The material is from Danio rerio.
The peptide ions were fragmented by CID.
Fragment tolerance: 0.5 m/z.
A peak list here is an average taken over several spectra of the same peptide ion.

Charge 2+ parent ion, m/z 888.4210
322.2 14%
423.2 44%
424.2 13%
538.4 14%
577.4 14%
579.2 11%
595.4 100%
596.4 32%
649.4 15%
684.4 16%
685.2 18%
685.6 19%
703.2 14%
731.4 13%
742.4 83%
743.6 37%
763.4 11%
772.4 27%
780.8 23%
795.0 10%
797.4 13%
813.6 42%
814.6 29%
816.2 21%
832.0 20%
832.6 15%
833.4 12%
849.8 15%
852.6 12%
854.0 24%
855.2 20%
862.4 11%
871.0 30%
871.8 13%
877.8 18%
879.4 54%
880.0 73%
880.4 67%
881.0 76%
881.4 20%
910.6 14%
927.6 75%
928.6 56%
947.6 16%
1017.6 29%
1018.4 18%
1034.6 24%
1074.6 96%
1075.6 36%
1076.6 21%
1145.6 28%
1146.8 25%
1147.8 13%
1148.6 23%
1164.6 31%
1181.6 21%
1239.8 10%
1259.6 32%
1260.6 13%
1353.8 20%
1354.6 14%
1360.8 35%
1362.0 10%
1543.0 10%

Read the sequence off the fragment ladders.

The 2+ precursor at m/z 888.4210 corresponds to a neutral mass of 1774.827 Da.

y-ion ladder, read starting at the C-terminus, from H2O plus a proton (19.018):
y2 322.2: +303.2 = a gap consistent with F + R, or M(+15.99) + R
y3 423.2: +101.0 = T
y4 538.4: +115.2 = D
y5 595.4: +57.0 = G
y6 742.4: +147.0 = F
y7 813.6: +71.2 = A
y8 927.6: +114.0 = N
y9 1074.6: +147.0 = F
y10 1145.6: +71.0 = A
y11 1259.6: +114.0 = N
y12 1360.8: +101.2 = T
Final y -> MH+: 415.0 = a stretch that the mass alone does not identify

In the b series, reading runs from the N-terminus and begins at a proton (1.007):
b 1034.6: +1033.6 = a stretch that the mass alone does not identify
b 1181.6: +147.0 = F
b 1353.8: +172.2 = a gap consistent with A + T, or D + G
From the last b ion to the whole peptide (MH+, less water): 404.0 = a stretch that the mass alone does not identify

These steps get as far as <gap 415.0>TNAFNAFGDT<gap 303.2>, leaving the gaps open.

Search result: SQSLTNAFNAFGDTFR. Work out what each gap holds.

- SQSL: calculated 415.207, observed 415.0
- FR: calculated 303.170, observed 303.2
Peptide mass: 1774.827 Da (calculated).

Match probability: 99%
Fragment ions: {"y2": 322.2, "y3": 423.2, "y3 isotope": 424.2, "y4": 538.4, "y5-H2O": 577.4, "y5": 595.4, "y5 isotope": 596.4, "b7-H2O": 684.4, "b7-NH3": 685.6, "y6": 742.4, "y6 isotope": 743.6, "y7": 813.6, "b8-NH3": 832.6, "precursor-H2O 2+": 879.4, "precursor-NH3 2+": 880.4, "y8-NH3": 910.6, "y8": 927.6, "y8 isotope": 928.6, "b10-NH3": 1017.6, "b10-NH3 isotope": 1018.4, "b10": 1034.6, "y9": 1074.6, "y9 isotope": 1075.6, "y10": 1145.6, "b11-NH3": 1164.6, "b11": 1181.6, "y11": 1259.6, "y11 isotope": 1260.6, "b13": 1353.8, "y12": 1360.8, "y12 isotope": 1362.0}